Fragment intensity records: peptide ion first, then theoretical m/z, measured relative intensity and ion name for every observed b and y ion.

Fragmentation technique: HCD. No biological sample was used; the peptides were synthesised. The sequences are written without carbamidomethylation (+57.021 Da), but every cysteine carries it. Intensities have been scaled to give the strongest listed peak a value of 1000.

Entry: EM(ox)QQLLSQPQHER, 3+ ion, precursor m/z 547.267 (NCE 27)
m/z 994.506; i 86; id y8
m/z 881.422; i 224; id y7
m/z 794.390; i 46; id y6
m/z 759.371; i 68; id b6
m/z 682.357; i 323; id y11++
m/z 666.332; i 1000; id y5
m/z 646.286; i 100; id b5
m/z 618.328; i 246; id y10++
m/z 569.279; i 60; id y4
m/z 554.299; i 799; id y9++
m/z 533.202; i 67; id b4
m/z 497.757; i 692; id y8++
m/z 441.220; i 772; id y3
m/z 441.215; i 772; id y7++
m/z 405.144; i 40; id b3
m/z 333.670; i 420; id y5++
m/z 277.085; i 99; id b2
m/z 175.119; i 157; id y1

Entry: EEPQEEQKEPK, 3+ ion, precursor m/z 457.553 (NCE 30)
m/z 1015.505; i 31; id y8
m/z 887.447; i 150; id y7
m/z 758.404; i 30; id y6
m/z 629.362; i 18; id y5
m/z 556.783; i 1000; id y9++
m/z 508.256; i 100; id y8++
m/z 501.303; i 23; id y4
m/z 484.204; i 77; id b4
m/z 444.227; i 61; id y7++
m/z 373.208; i 16; id y3
m/z 315.184; i 33; id y5++
m/z 259.092; i 81; id b2
m/z 244.166; i 517; id y2
m/z 147.113; i 80; id y1

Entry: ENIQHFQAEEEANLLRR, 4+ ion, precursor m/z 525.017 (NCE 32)
m/z 870.942; i 71; id y14++
m/z 806.913; i 283; id y13++
m/z 769.363; i 51; id b6
m/z 738.384; i 729; id y12++
m/z 664.849; i 394; id y11++
m/z 656.673; i 80; id y16+++
m/z 618.659; i 139; id y15+++
m/z 600.820; i 1000; id y10++
m/z 580.964; i 21; id y14+++
m/z 565.302; i 554; id y9++
m/z 538.278; i 509; id y13+++
m/z 500.780; i 627; id y8++
m/z 436.259; i 306; id y7++
m/z 371.738; i 268; id y6++
m/z 336.219; i 22; id y5++
m/z 279.198; i 19; id y4++
m/z 248.161; i 15; id y6+++
m/z 244.093; i 110; id b2
m/z 175.119; i 200; id y1

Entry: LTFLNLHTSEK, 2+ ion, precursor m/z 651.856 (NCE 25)
m/z 1189.621; i 64; id y10
m/z 1156.600; i 52; id b10
m/z 1088.573; i 444; id y9
m/z 1027.557; i 11; id b9
m/z 941.505; i 341; id y8
m/z 940.525; i 44; id b8
m/z 839.477; i 73; id b7
m/z 828.421; i 514; id y7
m/z 714.378; i 140; id y6
m/z 702.419; i 40; id b6
m/z 601.294; i 245; id y5
m/z 595.314; i 492; id y10++
m/z 589.334; i 48; id b5
m/z 578.803; i 9; id b10++
m/z 544.790; i 1000; id y9++
m/z 475.292; i 47; id b4
m/z 471.256; i 81; id y8++
m/z 464.235; i 177; id y4
m/z 414.714; i 23; id y7++
m/z 363.187; i 99; id y3
m/z 362.207; i 127; id b3
m/z 276.155; i 33; id y2
m/z 215.139; i 255; id b2
m/z 147.113; i 77; id y1

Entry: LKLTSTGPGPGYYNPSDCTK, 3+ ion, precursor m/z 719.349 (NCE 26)
m/z 1449.737; i 47; id b14
m/z 1358.568; i 19; id y12
m/z 1335.694; i 53; id b13
m/z 1301.547; i 32; id y11
m/z 1204.494; i 51; id y10
m/z 1172.631; i 137; id b12
m/z 1147.472; i 38; id y9
m/z 1021.978; i 13; id y19++
m/z 1009.568; i 83; id b11
m/z 984.409; i 257; id y8
m/z 957.931; i 28; id y18++
m/z 901.388; i 12; id y17++
m/z 874.928; i 13; id b17++
m/z 855.493; i 134; id b9
m/z 850.865; i 34; id y16++
m/z 821.346; i 391; id y7
m/z 807.349; i 37; id y15++
m/z 756.825; i 129; id y14++
m/z 728.314; i 162; id y13++
m/z 725.372; i 110; id b14++
m/z 707.303; i 1000; id y6
m/z 679.788; i 22; id y12++
m/z 668.351; i 53; id b13++
m/z 651.277; i 243; id y11++
m/z 644.398; i 54; id b6
m/z 610.250; i 82; id y5
m/z 586.819; i 78; id b12++
m/z 574.240; i 17; id y9++
m/z 543.350; i 22; id b5
m/z 523.218; i 46; id y4
m/z 505.287; i 24; id b11++
m/z 492.708; i 35; id y8++
m/z 476.777; i 9; id b10++
m/z 456.318; i 52; id b4
m/z 428.250; i 20; id b9++
m/z 411.177; i 80; id y7++
m/z 408.191; i 58; id y3
m/z 355.270; i 27; id b3
m/z 354.155; i 308; id y6++
m/z 248.160; i 19; id y2
m/z 242.186; i 96; id b2
m/z 147.113; i 18; id y1

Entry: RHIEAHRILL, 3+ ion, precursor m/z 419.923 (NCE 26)
m/z 851.510; i 324; id y7
m/z 722.467; i 803; id y6
m/z 651.430; i 596; id y5
m/z 607.331; i 297; id b5
m/z 563.833; i 897; id b9++
m/z 536.294; i 687; id b4
m/z 514.371; i 458; id y4
m/z 507.291; i 714; id b8++
m/z 482.801; i 192; id y8++
m/z 450.749; i 773; id b7++
m/z 426.259; i 132; id y7++
m/z 407.251; i 375; id b3
m/z 361.737; i 776; id y6++
m/z 326.219; i 483; id y5++
m/z 304.169; i 275; id b5++
m/z 294.167; i 1000; id b2
m/z 268.651; i 838; id b4++
m/z 245.186; i 132; id y2
m/z 204.129; i 115; id b3++
m/z 147.587; i 101; id b2++
m/z 132.102; i 840; id y1

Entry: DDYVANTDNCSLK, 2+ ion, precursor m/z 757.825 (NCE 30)
m/z 1121.526; i 221; id y10
m/z 1022.457; i 1000; id y9
m/z 951.420; i 468; id y8
m/z 837.377; i 232; id y7
m/z 779.321; i 14; id b7
m/z 736.329; i 140; id y6
m/z 621.302; i 142; id y5
m/z 564.230; i 51; id b5
m/z 507.260; i 67; id y4
m/z 493.193; i 198; id b4
m/z 476.214; i 9; id y8++
m/z 394.124; i 889; id b3
m/z 347.229; i 61; id y3
m/z 260.197; i 25; id y2
m/z 231.061; i 209; id b2
m/z 147.113; i 65; id y1

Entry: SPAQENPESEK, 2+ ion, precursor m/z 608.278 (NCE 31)
m/z 1031.464; i 662; id y9
m/z 960.427; i 526; id y8
m/z 853.369; i 97; id b8
m/z 832.368; i 697; id y7
m/z 703.326; i 337; id y6
m/z 627.273; i 153; id b6
m/z 589.283; i 440; id y5
m/z 564.762; i 1000; id y10++
m/z 516.236; i 87; id y9++
m/z 513.230; i 154; id b5
m/z 480.717; i 56; id y8++
m/z 384.188; i 203; id b4
m/z 363.187; i 207; id y3
m/z 276.155; i 93; id y2
m/z 256.129; i 344; id b3
m/z 185.092; i 556; id b2
m/z 147.113; i 168; id y1

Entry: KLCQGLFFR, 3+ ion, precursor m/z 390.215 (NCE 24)
m/z 700.381; i 68; id b6
m/z 639.361; i 89; id y5
m/z 587.297; i 334; id b5
m/z 582.340; i 98; id y4
m/z 530.276; i 31; id b4
m/z 469.256; i 1000; id y3
m/z 464.229; i 7; id y7++
m/z 402.217; i 40; id b3
m/z 384.214; i 8; id y6++
m/z 322.187; i 301; id y2
m/z 294.152; i 71; id b5++
m/z 291.674; i 9; id y4++
m/z 265.641; i 49; id b4++
m/z 242.186; i 19; id b2
m/z 235.132; i 109; id y3++
m/z 201.612; i 4; id b3++
m/z 175.119; i 90; id y1

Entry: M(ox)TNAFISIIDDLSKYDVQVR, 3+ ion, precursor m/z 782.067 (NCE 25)
m/z 1099.079; i 169; id y19++
m/z 1048.555; i 772; id y18++
m/z 991.533; i 722; id y17++
m/z 956.015; i 957; id y16++
m/z 882.481; i 1000; id y15++
m/z 825.938; i 977; id y14++
m/z 779.405; i 141; id y6
m/z 725.880; i 355; id y12++
m/z 694.323; i 95; id b6
m/z 669.338; i 176; id y11++
m/z 611.825; i 59; id y10++
m/z 581.239; i 112; id b5
m/z 501.314; i 113; id y4
m/z 434.170; i 390; id b4
m/z 363.133; i 158; id b3
m/z 249.090; i 521; id b2

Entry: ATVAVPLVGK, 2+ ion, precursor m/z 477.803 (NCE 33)
m/z 782.513; i 172; id y8
m/z 683.445; i 487; id y7
m/z 612.408; i 266; id y6
m/z 513.340; i 1000; id y5
m/z 416.287; i 41; id y4
m/z 343.198; i 89; id b4
m/z 303.203; i 236; id y3
m/z 272.160; i 121; id b3
m/z 257.173; i 20; id y5++
m/z 204.134; i 139; id y2
m/z 173.092; i 320; id b2
m/z 147.113; i 184; id y1

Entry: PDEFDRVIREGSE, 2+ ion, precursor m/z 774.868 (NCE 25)
m/z 972.479; i 11; id b8
m/z 945.511; i 50; id y8
m/z 859.394; i 10; id b7
m/z 789.410; i 21; id y7
m/z 726.342; i 31; id y12++
m/z 701.341; i 43; id b12++
m/z 690.342; i 17; id y6
m/z 668.828; i 1000; id y11++
m/z 657.826; i 9; id b11++
m/z 629.315; i 46; id b10++
m/z 604.307; i 95; id y10++
m/z 604.225; i 55; id b5
m/z 577.258; i 22; id y5
m/z 564.793; i 56; id b9++
m/z 530.773; i 7; id y9++
m/z 473.259; i 250; id y8++
m/z 421.157; i 8; id y4
m/z 342.130; i 10; id b3
m/z 235.092; i 10; id y2
m/z 213.087; i 14; id b2
m/z 148.060; i 10; id y1

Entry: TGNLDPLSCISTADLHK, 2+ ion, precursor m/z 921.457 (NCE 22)
m/z 1456.710; i 208; id y13
m/z 1341.683; i 1000; id y12
m/z 1158.546; i 62; id b11
m/z 1131.546; i 93; id y10
m/z 1071.514; i 101; id b10
m/z 1044.514; i 79; id y9
m/z 884.484; i 60; id y8
m/z 848.404; i 153; id b16++
m/z 798.399; i 79; id b8
m/z 771.400; i 157; id y7
m/z 728.859; i 100; id y13++
m/z 711.367; i 70; id b7
m/z 684.367; i 50; id y6
m/z 671.345; i 318; id y12++
m/z 501.230; i 894; id b5
m/z 397.256; i 48; id y3
m/z 386.203; i 64; id b4
m/z 273.119; i 82; id b3

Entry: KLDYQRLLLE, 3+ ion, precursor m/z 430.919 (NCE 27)
m/z 1030.604; i 48; id b8
m/z 917.520; i 22; id b7
m/z 804.436; i 11; id b6
m/z 648.335; i 7; id b5
m/z 643.414; i 18; id y5
m/z 572.348; i 458; id b9++
m/z 520.277; i 8; id b4
m/z 515.806; i 1000; id b8++
m/z 459.264; i 337; id b7++
m/z 402.722; i 116; id b6++
m/z 357.213; i 37; id b3
m/z 261.145; i 125; id y2
m/z 242.186; i 38; id b2
m/z 148.060; i 665; id y1